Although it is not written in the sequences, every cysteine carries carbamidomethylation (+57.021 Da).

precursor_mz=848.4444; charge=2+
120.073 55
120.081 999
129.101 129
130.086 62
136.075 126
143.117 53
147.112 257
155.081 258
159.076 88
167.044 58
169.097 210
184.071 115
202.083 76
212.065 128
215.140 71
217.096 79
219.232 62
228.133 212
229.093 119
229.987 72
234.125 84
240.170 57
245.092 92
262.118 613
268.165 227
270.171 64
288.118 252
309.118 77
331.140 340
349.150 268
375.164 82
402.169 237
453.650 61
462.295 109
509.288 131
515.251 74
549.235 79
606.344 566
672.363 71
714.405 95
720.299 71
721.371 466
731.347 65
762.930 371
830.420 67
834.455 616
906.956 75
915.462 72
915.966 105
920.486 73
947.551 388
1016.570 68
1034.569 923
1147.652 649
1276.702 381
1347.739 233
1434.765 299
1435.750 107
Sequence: FNSAELSLLDGSTTLK (confidence 99%)
Mods: none | Error: +0.9 ppm | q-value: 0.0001 | Protein's organism: Toxoplasma gondii | Neutral mass: 1694.874 Da
Ion assignments:
120.081,immonium F
1034.569,y10
1147.652,y11
834.455,y8
262.118,b2
606.344,y6
721.371,y7
1276.702,y12
331.140,b3-H2O
1434.765,y14
349.150,b3
147.112,y1
288.118,SAE internal
1347.739,y13
129.101,y1-H2O
184.071,NS-H2O internal
462.295,y4
245.092,b2-NH3
159.076,SA internal
234.125,a2
549.235,b5
202.083,NS internal
215.140,TL internal
1016.570,y10-H2O
130.086,y1-NH3

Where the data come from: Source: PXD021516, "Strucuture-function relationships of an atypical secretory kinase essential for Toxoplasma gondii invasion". The sample material stems from Toxoplasma gondii GT1. Digestion enzyme: trypsin. Mass spectrometer: Q Exactive Plus.